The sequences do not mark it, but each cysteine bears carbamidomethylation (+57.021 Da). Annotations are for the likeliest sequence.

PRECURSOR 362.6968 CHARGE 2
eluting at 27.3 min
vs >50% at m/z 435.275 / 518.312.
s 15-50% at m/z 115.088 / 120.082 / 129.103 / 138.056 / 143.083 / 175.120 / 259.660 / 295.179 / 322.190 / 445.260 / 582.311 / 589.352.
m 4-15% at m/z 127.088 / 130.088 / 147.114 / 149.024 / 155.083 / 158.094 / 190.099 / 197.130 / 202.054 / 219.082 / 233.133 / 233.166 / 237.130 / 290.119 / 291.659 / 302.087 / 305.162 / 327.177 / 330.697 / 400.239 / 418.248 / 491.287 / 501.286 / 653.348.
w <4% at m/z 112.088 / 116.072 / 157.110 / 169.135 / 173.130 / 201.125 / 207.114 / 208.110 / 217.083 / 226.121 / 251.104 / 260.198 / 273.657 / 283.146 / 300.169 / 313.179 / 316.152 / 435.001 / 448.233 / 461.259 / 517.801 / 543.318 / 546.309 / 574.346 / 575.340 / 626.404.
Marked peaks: {"y4-CH4SO": 518.312, "y3": 435.275, "a2": 115.088, "y1": 175.120, "y2": 322.190, "imm. F": 120.082, "y4-CH4SO^2": 259.660, "y4": 582.311, "y5-CH4SO^2": 295.179, "b2": 143.083, "y5-CH4SO": 589.352, "y2-NH3": 305.162, "y1-NH3": 158.094, "precursor-CH4SO^2": 330.697, "int AM[+15.9949]": 219.082, "y4^2": 291.659, "b3": 290.119, "y5": 653.348, "y3-NH3": 418.248, "y5^2": 327.177, "y4-NH3^2": 283.146, "b3-CH4SO": 226.121, "imm. R-NH3": 112.088, "y1-H2O": 157.110}
Putative peptide: AAM[+15.9949]LFR
Estimated probability: 98%
Calculated mass: 723.3738 Da; Protein's organism: Homo sapiens; Neutral mass: 723.379 Da

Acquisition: Sampled organism(s): Homo sapiens. Protease used: trypsin. MS2 fragmentation method: HCD.